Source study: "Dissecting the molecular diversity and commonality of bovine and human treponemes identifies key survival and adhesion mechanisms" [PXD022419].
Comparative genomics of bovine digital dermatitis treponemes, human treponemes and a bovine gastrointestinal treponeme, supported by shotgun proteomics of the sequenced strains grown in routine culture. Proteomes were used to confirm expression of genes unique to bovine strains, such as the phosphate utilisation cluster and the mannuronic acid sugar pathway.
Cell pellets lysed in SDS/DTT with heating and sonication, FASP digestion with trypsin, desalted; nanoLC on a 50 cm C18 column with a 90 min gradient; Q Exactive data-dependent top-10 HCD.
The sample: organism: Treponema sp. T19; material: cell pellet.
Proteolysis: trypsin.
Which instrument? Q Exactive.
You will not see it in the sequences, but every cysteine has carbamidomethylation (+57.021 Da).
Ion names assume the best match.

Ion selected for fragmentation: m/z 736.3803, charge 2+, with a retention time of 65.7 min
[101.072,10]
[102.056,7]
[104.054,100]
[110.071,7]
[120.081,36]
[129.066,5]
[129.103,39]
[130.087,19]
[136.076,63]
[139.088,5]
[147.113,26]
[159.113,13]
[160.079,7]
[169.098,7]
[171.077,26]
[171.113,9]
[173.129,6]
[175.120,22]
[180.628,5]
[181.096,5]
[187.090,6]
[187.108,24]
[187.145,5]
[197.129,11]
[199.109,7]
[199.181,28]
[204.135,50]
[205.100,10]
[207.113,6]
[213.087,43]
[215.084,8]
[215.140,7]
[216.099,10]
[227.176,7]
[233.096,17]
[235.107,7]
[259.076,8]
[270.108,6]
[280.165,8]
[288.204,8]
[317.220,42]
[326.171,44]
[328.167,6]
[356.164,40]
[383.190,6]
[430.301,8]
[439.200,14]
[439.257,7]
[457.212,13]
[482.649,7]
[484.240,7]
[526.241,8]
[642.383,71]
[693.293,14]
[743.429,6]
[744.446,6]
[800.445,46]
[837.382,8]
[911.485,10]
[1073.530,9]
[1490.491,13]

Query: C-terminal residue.
Lysine, written K.

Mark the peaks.
  147.113 y1 +K
  204.135 y2 +G
  317.220 y3 +L
  430.301 y4 +I
  642.383 y6 +PD
  743.429 y7 +T
  800.445 y8 +G
  356.164 b3 +[Gln->pyro-Glu]-QLM
  457.212 b4 +T
  129.103 y1-H2O
  130.087 y1-NH3
  187.108 y2-NH3
  911.485 y9-NH3
  207.113 b2-H2O
  439.200 b4-H2O
  197.129 a2
  328.167 a3
  171.113 internal LG
  181.096 internal TP-H2O
  199.109 internal TP
  199.181 internal IL-CO
  205.100 internal MT-CO
  213.087 internal PD
  215.084 internal MT-H2O
  216.099 internal SQ
  227.176 internal IL
  233.096 internal MT
  326.171 internal PDI
  439.257 internal PDIL
  101.072 immonium Q
  104.054 immonium M

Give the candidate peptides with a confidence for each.
[Gln->pyro-Glu]-QLMTSQGTPDILGK (99%)

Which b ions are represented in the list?
b3 and b4.

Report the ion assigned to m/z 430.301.
What appears at m/z 430.301 is y4, namely the last 4 residues (ILGK), charge 1+.

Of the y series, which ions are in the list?
y1, y2, y3, y4, y6, y7 and y8.

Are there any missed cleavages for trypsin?
The peptide contains none.